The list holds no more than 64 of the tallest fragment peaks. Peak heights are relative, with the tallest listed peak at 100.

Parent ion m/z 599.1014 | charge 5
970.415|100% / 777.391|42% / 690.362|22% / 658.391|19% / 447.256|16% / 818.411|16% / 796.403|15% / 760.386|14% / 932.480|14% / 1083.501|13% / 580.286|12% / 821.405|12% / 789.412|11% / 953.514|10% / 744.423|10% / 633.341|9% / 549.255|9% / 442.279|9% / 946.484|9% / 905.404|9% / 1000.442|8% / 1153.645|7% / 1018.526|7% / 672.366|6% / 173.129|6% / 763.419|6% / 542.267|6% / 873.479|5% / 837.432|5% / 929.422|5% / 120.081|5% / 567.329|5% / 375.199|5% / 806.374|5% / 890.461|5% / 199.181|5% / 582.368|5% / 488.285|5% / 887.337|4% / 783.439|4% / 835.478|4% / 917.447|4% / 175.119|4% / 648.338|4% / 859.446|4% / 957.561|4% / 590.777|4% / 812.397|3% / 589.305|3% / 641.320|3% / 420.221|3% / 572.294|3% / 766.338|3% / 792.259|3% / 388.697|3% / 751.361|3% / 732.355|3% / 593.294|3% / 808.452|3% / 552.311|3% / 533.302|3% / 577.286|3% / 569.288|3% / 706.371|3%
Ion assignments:
y14^2: 821.405
b6: 760.386
b7 +I: 873.479
y14-18^2: 812.397
immonium F: 120.081
Match: KFIQENIFGIC[Carbamidomethyl]PHM[Oxidation]TEDNKDLIQGK [weak]
Observed mass: 2990.471 Da

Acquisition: The study's record names Homo sapiens and Toxoplasma gondii RH. Experimental condition: strain: RH AP2XII-1 mAID / AP2XI-2 mAID; material: infected human foreskin fibroblast cells; genotype: AP2XII-1 and AP2XI-2 conditional double knockdown (auxin-inducible degron); treatment: indole-3-acetic acid (AP2 depletion); time: 48 h; medium: DMEM with 10% fetal bovine serum. Proteolytic enzyme: trypsin. MS used: Q Exactive HF.